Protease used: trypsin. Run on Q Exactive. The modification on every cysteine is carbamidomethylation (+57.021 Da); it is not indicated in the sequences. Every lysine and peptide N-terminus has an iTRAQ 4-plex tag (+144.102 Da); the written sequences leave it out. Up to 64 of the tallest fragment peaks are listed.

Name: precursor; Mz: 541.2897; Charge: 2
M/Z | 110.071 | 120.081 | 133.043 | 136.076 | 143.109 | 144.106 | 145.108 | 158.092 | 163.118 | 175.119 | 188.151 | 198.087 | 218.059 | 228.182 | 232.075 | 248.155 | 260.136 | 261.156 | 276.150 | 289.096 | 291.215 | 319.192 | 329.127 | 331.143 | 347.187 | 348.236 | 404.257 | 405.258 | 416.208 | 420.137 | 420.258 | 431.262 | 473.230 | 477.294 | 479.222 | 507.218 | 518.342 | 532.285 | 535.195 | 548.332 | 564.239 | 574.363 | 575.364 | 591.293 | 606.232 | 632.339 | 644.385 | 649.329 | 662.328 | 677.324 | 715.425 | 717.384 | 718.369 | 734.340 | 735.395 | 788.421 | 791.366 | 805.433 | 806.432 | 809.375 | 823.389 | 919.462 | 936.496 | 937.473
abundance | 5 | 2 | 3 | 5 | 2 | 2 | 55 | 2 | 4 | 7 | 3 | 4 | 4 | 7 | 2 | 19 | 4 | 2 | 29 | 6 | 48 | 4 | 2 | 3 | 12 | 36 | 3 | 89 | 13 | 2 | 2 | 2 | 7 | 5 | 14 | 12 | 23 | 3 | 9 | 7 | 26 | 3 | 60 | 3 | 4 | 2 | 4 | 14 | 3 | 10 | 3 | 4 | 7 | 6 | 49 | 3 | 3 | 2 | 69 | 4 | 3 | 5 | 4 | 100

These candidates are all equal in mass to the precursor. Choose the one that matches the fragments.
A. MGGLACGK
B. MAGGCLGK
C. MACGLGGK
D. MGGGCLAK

(C)

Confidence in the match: very high
Matched peaks: 405.258 [y3], 806.432 [y7], 575.364 [y5], 145.108 [intact tag], 735.395 [y6], 291.215 [y1], 348.236 [y2], 276.150 [b1], 564.239 [b4], 518.342 [y4], 248.155 [a1], 479.222 [a3], 649.329 [a5], 507.218 [b3], 347.187 [b2], 677.324 [b5], 718.369 [y6-NH3], 289.096 [int ACG], 734.340 [b6], 319.192 [a2], 218.059 [int CG], 331.143 [int CGL], 532.285 [prec-H2O^2], 791.366 [b7], 133.043 [imm C(cam)], 232.075 [int AC]